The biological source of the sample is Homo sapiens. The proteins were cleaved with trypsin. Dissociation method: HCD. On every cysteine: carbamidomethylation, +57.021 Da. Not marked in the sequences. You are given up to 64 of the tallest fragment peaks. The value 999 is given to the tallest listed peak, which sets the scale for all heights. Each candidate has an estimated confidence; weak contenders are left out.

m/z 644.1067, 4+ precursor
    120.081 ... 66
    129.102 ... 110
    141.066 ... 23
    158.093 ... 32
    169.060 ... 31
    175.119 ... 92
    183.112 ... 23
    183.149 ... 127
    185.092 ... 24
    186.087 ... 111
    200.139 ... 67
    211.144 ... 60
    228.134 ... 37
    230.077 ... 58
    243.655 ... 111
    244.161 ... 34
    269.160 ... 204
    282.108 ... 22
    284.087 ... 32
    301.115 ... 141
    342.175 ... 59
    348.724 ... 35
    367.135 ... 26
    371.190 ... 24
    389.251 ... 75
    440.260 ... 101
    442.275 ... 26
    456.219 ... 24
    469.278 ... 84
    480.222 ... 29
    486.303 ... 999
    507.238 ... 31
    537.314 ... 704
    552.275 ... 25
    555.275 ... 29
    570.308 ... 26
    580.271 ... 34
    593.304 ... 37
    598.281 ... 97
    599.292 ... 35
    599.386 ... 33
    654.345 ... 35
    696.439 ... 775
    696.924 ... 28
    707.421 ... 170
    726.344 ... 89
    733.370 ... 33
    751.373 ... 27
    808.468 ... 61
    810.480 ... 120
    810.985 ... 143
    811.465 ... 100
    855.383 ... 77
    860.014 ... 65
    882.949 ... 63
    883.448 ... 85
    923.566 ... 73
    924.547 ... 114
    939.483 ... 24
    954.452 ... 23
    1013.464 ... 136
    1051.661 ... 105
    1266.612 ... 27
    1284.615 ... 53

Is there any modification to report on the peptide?
Modifications to report: none.

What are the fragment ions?
y1 = 175.119, y3 = 389.251, y4 = 486.303, y4^2 = 243.655, y5 = 599.386, y6 = 696.439, y6^2 = 348.724, y8 = 923.566, y9 = 1051.661, y12^2 = 696.924, y14^2 = 810.480, y15^2 = 860.014, y16^2 = 924.547, b2 = 186.087, b3 = 301.115, b6 = 598.281, b7 = 726.344, b8 = 855.383, b9 = 954.452, b16^2 = 882.949, b17^2 = 939.483, y4-NH3 = 469.278, b2-NH3 = 169.060, b3-NH3 = 284.087, b6-H2O = 580.271, a2 = 158.093, int IP-CO = 183.149, int PS = 185.092, int NL-CO = 200.139, int IP = 211.144, int NL = 228.134, int ND = 230.077, int NLN = 342.175, int LQE = 371.190, int NLNN = 456.219, int PSLQE = 555.275, int PSLQEV = 654.345, y14^2+i = 810.985, b16^2+i = 883.448

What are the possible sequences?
{"ANDPSLQEVNLNNIKNIPIPTLR": 0.99}

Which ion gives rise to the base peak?
m/z 486.303 is labelled y4, which refers to the last 4 residues (PTLR), charge 1+.